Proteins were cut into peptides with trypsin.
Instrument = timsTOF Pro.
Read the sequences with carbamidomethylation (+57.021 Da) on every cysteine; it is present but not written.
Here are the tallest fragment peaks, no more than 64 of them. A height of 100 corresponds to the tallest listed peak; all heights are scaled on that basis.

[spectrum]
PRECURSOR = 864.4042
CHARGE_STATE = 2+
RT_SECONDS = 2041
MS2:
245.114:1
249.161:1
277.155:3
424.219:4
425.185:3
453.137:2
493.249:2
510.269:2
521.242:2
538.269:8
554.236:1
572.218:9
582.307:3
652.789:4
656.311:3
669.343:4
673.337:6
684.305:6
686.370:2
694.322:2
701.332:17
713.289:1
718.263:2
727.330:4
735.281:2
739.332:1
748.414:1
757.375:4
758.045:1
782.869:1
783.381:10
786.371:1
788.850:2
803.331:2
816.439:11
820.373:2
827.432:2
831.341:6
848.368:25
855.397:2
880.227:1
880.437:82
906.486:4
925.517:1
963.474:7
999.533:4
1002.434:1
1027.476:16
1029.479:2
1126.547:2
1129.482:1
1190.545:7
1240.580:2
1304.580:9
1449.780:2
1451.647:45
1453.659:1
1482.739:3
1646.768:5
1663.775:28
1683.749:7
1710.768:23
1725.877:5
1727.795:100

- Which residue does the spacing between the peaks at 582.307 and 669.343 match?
  Delta = 87.036; match: serine (S) (residue mass 87.032).

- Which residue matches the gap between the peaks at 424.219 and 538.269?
  The gap equals 114.050 and corresponds to asparagine (N), which has a residue mass of 114.043.

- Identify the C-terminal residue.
  R (arginine).

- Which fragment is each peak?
  y4 at 582.307, y5 +S at 669.343, y7 +GG at 783.381, y8 +P at 880.437, y9 +M(ox) at 1027.476, y10 +Y at 1190.545, y11 +N at 1304.580, y11 2+ at 652.789, y12 +F at 1451.647, y13 2+ +I at 782.869, b2 +YI at 277.155, b3 +F at 424.219, b4 +N at 538.269, b5 +Y at 701.332, b6 +M(ox) at 848.368, b8 +PG at 1002.434, y8-CH4SO at 816.439, y9-CH4SO at 963.474, y11-CH4SO at 1240.580, b4-NH3 at 521.242, b5-NH3 at 684.305, b6-NH3 at 831.341, b10-NH3 at 1129.482, a2 at 249.161, a4 at 510.269, a5 at 673.337, a6 at 820.373, precursor-H2O 2+ at 855.397, precursor at 1727.795, internal FNY at 425.185, internal FNYM(ox) at 572.218

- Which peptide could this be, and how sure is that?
  1. YIFNYM(ox)PGGSLFM(ox)R | 0.99

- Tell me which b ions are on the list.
  b2, b3, b4, b5, b6 and b8.

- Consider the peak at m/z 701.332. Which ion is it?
  The ion observed at m/z 701.332 is b5. It represents the first 5 residues (YIFNY), charge 1+.